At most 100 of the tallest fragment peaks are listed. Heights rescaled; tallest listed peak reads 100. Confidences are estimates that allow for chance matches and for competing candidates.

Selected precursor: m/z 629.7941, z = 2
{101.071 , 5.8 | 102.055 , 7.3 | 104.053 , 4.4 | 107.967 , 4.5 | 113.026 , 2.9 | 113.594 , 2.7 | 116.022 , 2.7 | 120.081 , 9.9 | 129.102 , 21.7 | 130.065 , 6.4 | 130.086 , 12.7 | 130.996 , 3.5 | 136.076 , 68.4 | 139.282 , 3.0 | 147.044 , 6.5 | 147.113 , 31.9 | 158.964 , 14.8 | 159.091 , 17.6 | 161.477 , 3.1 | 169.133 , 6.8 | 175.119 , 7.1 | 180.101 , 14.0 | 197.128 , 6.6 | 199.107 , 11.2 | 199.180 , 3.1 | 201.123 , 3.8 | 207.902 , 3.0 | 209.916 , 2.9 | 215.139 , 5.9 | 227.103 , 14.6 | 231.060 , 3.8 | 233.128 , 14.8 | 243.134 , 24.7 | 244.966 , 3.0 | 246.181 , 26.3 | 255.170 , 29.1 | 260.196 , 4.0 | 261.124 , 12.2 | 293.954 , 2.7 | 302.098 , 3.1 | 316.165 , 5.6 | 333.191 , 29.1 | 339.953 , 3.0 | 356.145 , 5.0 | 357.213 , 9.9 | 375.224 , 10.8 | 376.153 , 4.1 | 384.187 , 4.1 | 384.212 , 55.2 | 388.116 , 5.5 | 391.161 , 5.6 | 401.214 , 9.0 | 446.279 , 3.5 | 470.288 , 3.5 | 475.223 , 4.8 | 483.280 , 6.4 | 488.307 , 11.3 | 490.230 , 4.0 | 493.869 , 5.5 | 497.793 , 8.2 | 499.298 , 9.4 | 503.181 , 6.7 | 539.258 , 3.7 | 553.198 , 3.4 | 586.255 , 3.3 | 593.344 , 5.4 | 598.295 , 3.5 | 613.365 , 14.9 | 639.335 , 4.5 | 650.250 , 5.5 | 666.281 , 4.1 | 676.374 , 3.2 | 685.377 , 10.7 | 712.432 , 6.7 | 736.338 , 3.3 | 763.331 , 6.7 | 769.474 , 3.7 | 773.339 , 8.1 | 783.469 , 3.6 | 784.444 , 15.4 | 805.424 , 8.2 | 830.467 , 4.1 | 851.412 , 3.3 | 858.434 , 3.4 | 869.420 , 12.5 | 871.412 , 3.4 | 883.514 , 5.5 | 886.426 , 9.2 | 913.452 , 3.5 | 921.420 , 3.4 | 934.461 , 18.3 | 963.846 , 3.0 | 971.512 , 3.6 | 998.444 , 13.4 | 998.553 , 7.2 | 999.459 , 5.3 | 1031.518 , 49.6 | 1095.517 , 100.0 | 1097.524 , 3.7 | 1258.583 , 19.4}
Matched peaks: 147.11 (y1 +K) | 333.19 (y2 +W) | 446.28 (y3 +I) | 593.34 (y4 +F) | 869.42 (y6 +EM(ox)) | 1095.52 (y8 +PE) | 261.12 (b2 +YP) | 129.10 (y1-H2O) | 130.09 (y1-NH3) | 316.17 (y2-NH3) | 805.42 (y6-CH4SO) | 851.41 (y6-H2O) | 934.46 (y7-CH4SO) | 1031.52 (y8-CH4SO) | 539.26 (y8-H2O²⁺) | 233.13 (a2) | 1258.58 (prec) | 356.15 (int PEE) | 503.18 (int PEEM(ox)) | 553.20 (int EEM(ox)F) | 650.25 (int PEEM(ox)F) | 763.33 (int PEEM(ox)FI) | 102.06 (E immonium) | 104.05 (M immonium) | 120.08 (F immonium) | 136.08 (Y immonium) | 159.09 (W immonium)
Possible identities:
* YPEEM(ox)FIWK, near certain, 99%
Mods: oxidation on M5; Formula: C61H83N11O16S; Theoretical neutral mass: 1257.5740 Da; Precursor mass error: -0.3 ppm; Share of listed intensity explained: 47%; Bond coverage: 7 of 8; Source protein: Uncharacterized protein (NVIE_005910, A0A060HGU1); Order not fixed by the main ion series: E4-M5

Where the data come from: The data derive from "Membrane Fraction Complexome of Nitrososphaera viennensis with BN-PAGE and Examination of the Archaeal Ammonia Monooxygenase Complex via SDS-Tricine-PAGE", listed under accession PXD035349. Source organism: Nitrososphaera viennensis EN76. Experimental condition: strain: EN76; material: membrane fraction; medium: freshwater medium with ammonium chloride and pyruvate; setting: continuous bioreactor culture; extract: n-dodecyl-beta-D-maltoside solubilised membrane proteins, gel bands. Digest: trypsin. The mass spectrometer was Q Exactive HF. Fragment m/z values are singly charged equivalents where a charge could be assigned, and as recorded otherwise.